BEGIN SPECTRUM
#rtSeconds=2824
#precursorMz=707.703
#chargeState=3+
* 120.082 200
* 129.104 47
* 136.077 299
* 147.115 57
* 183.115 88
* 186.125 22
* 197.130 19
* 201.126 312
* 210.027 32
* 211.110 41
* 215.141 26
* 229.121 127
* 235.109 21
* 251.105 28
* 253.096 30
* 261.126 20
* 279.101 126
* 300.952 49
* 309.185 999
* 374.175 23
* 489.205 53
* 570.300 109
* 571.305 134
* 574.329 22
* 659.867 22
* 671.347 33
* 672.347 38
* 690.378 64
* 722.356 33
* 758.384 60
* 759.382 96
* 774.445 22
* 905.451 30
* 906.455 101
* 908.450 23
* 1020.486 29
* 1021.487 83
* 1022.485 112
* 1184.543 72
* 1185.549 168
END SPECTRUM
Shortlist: no confident match

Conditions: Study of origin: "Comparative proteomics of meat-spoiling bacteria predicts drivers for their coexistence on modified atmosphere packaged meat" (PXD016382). Recorded for this sample: material: bacterial cells; medium: meat simulation medium; time: exponential growth phase. The peptides result from digestion with trypsin. Instrument = Q Exactive HF-X; fragmentation = HCD.